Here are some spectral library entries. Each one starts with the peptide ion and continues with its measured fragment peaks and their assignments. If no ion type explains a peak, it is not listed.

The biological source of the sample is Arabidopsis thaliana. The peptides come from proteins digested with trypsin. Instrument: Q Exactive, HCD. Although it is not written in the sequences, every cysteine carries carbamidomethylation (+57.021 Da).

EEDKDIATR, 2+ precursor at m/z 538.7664
102.055 84 a1
112.087 67 R-NH3 immonium
158.093 263 y1-NH3
175.119 927 y1
217.082 61 internal ED-CO
231.097 202 a2
241.083 198 b2-H2O
244.130 217 internal DK
245.079 56 internal ED
259.094 64 b2
259.141 57 y2-NH3
276.166 128 y2
347.205 434 y3
352.209 194 y6++
356.111 62 b3-H2O
359.160 58 internal DKD
409.722 228 y7++
460.289 603 y4
465.240 158 y8-H2O++
474.244 89 y8++
529.761 941 parent-H2O++
575.317 999 y5
599.233 222 b5-H2O
703.414 217 y6
712.319 59 b6-H2O
818.440 394 y7
Probability: 99%

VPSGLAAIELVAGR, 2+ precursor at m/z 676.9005
143.118 69 internal GL-CO
157.097 96 internal PS-CO
169.134 240 a2
171.113 31 internal GL
175.119 76 y1
185.093 176 internal PS
197.129 174 b2
224.103 114 internal PSG-H2O
232.141 58 y2
240.135 29 internal SGL-H2O
242.114 258 internal PSG
258.145 149 internal SGL
284.162 69 b3
303.178 122 y3
313.188 62 a4
323.173 32 b4-H2O
329.182 33 internal SGLA
341.182 104 b4
355.198 304 internal PSGL
402.247 105 y4
426.233 122 internal PSGLA
454.267 91 b5
515.332 206 y5
525.305 63 b6
596.341 60 b7
618.357 30 y13-H2O++
627.366 389 y13++
644.375 430 y6
667.901 38 parent-H2O++
757.459 498 y7
828.497 793 y8
899.534 999 y9
1012.619 140 y10
1069.639 315 y11
1156.671 488 y12
1253.724 71 y13
Probability: 99%

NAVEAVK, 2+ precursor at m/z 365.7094
102.055 458 E immonium
129.103 755 y1-H2O
130.087 540 y1-NH3
147.113 999 y1
158.093 641 a2
186.088 157 b2
246.182 404 y2
300.156 526 internal AVE
317.219 367 y3
428.252 495 y4-H2O
446.262 562 y4
545.331 221 y5
616.373 85 y6
Probability: 99%